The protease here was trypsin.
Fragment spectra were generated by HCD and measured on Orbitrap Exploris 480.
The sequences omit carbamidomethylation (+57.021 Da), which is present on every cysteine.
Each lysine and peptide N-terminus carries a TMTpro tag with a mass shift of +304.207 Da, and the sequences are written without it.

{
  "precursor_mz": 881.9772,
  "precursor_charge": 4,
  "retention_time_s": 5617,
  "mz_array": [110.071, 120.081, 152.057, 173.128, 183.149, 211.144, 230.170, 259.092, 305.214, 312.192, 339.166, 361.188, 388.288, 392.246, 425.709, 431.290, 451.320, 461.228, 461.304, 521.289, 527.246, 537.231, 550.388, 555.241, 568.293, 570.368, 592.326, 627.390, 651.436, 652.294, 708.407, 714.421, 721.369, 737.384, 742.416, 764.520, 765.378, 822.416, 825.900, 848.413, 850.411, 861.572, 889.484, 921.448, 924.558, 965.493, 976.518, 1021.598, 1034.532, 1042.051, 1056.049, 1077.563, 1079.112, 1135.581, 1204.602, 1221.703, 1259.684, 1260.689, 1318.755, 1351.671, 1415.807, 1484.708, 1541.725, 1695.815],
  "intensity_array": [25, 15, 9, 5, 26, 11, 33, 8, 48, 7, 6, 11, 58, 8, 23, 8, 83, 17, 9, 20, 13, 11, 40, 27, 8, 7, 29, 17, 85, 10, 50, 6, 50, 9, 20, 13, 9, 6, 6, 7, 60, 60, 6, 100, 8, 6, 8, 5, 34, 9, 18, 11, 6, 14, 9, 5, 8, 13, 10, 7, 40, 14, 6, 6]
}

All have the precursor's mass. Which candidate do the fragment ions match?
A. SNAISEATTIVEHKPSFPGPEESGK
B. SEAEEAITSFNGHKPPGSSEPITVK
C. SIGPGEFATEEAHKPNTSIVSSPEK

B; SEAEEAITSFNGHKPPGSSEPITVK.

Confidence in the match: 90%
Marked peaks: y1 +K = 451.320, y2 +V = 550.388, y3 +T = 651.436, y4 +I = 764.520, y5 +P = 861.572, y5^2 = 431.290, y9 = 1221.703, y10 +P = 1318.755, y11 +P = 1415.807, y11^2 = 708.407, y12^2 +K = 924.558, y14^2 +GH = 1021.598, b1 +S = 392.246, b2 +E = 521.289, b3 +A = 592.326, b4 +E = 721.369, b5 +E = 850.411, b6 +A = 921.448, b7 +I = 1034.532, b8 +T = 1135.581, b9-18 = 1204.602, b10-18 = 1351.671, a5 = 822.416, internal PI-28 = 183.149, internal PI = 211.144, internal EE = 259.092, internal PIT = 312.192, internal PPGS = 339.166, internal PPGSSE = 555.241, internal HK = 570.368, internal GHK = 627.390, imm. H = 110.071, imm. F = 120.081, tag ion = 305.214